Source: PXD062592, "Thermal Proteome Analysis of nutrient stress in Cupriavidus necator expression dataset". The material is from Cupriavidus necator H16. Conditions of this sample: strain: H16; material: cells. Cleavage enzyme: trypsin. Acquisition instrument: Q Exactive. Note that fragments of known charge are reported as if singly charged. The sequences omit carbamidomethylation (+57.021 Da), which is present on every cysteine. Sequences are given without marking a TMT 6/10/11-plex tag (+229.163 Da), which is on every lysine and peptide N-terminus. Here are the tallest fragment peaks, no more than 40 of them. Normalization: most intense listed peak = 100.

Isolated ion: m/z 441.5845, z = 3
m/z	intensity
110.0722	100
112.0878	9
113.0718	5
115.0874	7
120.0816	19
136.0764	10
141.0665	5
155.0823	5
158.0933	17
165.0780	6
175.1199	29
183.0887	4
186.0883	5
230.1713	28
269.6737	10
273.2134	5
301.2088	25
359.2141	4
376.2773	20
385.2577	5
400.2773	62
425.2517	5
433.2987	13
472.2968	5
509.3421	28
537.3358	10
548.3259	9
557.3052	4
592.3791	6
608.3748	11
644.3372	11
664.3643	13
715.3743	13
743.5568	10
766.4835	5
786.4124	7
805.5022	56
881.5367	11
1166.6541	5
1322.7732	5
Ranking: {"AVHAASDGPLR": 0.99}
PTMs: only the fixed ones
Molecular formula: C54[13C]4H96N17[15N]O17
Theoretical neutral mass: 1321.7305 Da
Precursor error: +0.9 ppm
Matched intensity: 61%
Bonds covered: 8 of 10
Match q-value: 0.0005
Protein's organism: Cupriavidus necator
Precursor neutral mass: 1321.732 Da
Residues whose order the peaks leave open: D7-G8, P9-L10
Assigned peaks: {"175.1199": "y1", "385.2577": "y3", "557.3052": "y5", "644.3372": "y6", "715.3743": "y7", "786.4124": "y8", "301.2088": "b1", "400.2773": "b2", "537.3358": "b3", "608.3748": "b4", "158.0933": "y1-NH3", "425.2517": "y4-NH3", "273.2134": "a1", "509.3421": "a3", "155.0823": "int(GP)", "110.0722": "immonium H", "112.0878": "immonium R-NH3", "230.1713": "whole tag"}